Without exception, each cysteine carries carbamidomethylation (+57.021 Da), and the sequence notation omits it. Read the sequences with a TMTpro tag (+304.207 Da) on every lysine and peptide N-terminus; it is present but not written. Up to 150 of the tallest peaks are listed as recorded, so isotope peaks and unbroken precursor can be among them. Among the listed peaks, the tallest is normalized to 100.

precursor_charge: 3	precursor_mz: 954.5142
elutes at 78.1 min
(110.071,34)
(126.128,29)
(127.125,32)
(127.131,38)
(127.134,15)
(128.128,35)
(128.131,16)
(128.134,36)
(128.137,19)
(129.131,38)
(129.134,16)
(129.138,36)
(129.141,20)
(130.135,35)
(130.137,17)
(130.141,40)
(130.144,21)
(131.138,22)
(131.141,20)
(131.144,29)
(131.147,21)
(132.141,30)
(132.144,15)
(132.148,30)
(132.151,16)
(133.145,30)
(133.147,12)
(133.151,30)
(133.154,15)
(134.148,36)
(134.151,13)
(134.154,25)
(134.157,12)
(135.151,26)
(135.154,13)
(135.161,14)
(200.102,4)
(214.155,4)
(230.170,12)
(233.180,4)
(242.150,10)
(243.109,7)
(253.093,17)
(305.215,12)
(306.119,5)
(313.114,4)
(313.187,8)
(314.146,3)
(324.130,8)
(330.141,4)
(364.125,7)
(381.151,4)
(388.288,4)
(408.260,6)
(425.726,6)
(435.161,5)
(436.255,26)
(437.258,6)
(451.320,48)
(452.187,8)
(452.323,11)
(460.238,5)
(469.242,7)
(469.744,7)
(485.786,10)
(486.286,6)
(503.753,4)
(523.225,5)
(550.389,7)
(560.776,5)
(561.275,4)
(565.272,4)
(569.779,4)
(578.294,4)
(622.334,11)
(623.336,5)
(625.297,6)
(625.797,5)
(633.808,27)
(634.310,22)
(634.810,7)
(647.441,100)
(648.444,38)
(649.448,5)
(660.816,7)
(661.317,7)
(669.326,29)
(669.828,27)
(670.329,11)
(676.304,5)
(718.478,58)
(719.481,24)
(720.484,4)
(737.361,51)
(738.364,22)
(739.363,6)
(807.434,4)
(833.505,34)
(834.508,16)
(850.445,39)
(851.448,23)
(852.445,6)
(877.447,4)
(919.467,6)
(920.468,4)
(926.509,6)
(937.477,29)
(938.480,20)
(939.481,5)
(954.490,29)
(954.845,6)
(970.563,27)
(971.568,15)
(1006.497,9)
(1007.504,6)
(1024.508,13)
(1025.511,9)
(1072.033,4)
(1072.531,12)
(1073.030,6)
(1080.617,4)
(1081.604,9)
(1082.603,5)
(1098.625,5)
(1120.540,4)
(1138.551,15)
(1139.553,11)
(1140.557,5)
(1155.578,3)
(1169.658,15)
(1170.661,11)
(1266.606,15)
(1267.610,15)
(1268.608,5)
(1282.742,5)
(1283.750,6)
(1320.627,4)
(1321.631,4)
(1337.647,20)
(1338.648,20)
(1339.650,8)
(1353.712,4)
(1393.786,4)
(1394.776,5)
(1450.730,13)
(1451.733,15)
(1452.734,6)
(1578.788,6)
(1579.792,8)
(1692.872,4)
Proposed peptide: MWDLSSNQAIQIAQHDAPVK as its M+1 isotope [high]
Mods: only the fixed ones; Molecular formula: C114[13C]14H204N30[15N]4O37S; Calculated mass: 2859.5198 Da; Bonds covered: 19 of 19; Protein match: mRNA export factor RAE1 (RAE1, P78406); Position in protein: 112-131; Taxon: Homo sapiens; Observed mass: 2860.521 Da (M+1 peak)
Fragment annotation: 451.320 = y1 +K, 550.389 = y2 +V, 647.441 = y3 +P, 718.478 = y4 +A, 833.505 = y5 +D, 970.563 = y6 +H, 485.786 = y6++, 1098.625 = y7 +Q, 1169.658 = y8 +A, 1282.742 = y9 +I, 436.255 = b1 +M, 622.334 = b2 +W, 737.361 = b3 +D, 850.445 = b4 +L, 937.477 = b5 +S, 1024.508 = b6 +S, 1138.551 = b7 +N, 1266.606 = b8 +Q, 1337.647 = b9 +A, 1450.730 = b10 +I, 1578.788 = b11 +Q, 1072.033 = b16++, 1080.617 = y7-H2O, 1081.604 = y7-NH3, 1393.786 = y10-NH3, 919.467 = b5-H2O, 1006.497 = b6-H2O, 1120.540 = b7-H2O, 1320.627 = b9-NH3, 408.260 = a1, 200.102 = int(QA), 214.155 = int(IQ-CO), 242.150 = int(IQ), 243.109 = int(NQ), 253.093 = int(HD), 313.187 = int(QAI), 314.146 = int(NQA), 324.130 = int(HDA), 330.141 = int(SNQ), 381.151 = int(QHD), 452.187 = int(AQHD), 110.071 = immonium H, 305.215 = intact tag, 126.128 = reporter ion, 127.125 = reporter ion, 127.131 = reporter ion, 127.134 = reporter ion, 128.128 = reporter ion, 128.131 = reporter ion, 128.134 = reporter ion, 128.137 = reporter ion, 129.131 = reporter ion, 129.134 = reporter ion, 129.138 = reporter ion, 129.141 = reporter ion, 130.135 = reporter ion, 130.137 = reporter ion, 130.141 = reporter ion, 130.144 = reporter ion, 131.138 = reporter ion, 131.141 = reporter ion, 131.144 = reporter ion, 131.147 = reporter ion, 132.141 = reporter ion, 132.144 = reporter ion, 132.148 = reporter ion, 132.151 = reporter ion, 133.145 = reporter ion, 133.147 = reporter ion, 133.151 = reporter ion, 133.154 = reporter ion, 134.148 = reporter ion, 134.151 = reporter ion, 134.154 = reporter ion, 134.157 = reporter ion, 135.151 = reporter ion, 135.154 = reporter ion, 135.161 = reporter ion, 437.258 = b1 isotope, 452.323 = y1 isotope, 486.286 = y6++ isotope, 623.336 = b2 isotope, 648.444 = y3 isotope, 649.448 = y3 2nd isotope, 719.481 = y4 isotope, 720.484 = y4 2nd isotope, 738.364 = b3 isotope, 739.363 = b3 2nd isotope, 834.508 = y5 isotope, 851.448 = b4 isotope, 852.445 = b4 2nd isotope, 920.468 = b5-H2O isotope, 938.480 = b5 isotope, 939.481 = b5 2nd isotope, 971.568 = y6 isotope, 1007.504 = b6-H2O isotope, 1025.511 = b6 isotope, 1072.531 = b16++ isotope, 1073.030 = b16++ 2nd isotope, 1082.603 = y7-NH3 isotope, 1139.553 = b7 isotope, 1140.557 = b7 2nd isotope, 1170.661 = y8 isotope, 1267.610 = b8 isotope, 1268.608 = b8 2nd isotope, 1283.750 = y9 isotope, 1321.631 = b9-NH3 isotope, 1338.648 = b9 isotope, 1339.650 = b9 2nd isotope, 1451.733 = b10 isotope, 1452.734 = b10 2nd isotope, 1579.792 = b11 isotope

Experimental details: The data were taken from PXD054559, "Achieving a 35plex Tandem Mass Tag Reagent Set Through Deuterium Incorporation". The sample was sourced from Homo sapiens. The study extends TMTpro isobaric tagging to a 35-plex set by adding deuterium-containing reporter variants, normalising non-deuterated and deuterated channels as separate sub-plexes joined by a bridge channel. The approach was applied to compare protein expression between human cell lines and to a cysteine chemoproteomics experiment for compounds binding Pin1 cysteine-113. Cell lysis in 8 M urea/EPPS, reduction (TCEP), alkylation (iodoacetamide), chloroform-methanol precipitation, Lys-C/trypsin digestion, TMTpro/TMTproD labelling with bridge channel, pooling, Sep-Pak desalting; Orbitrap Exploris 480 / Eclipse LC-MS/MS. Experimental condition: material: cells. Enzyme: trypsin. Precursors were fragmented using HCD.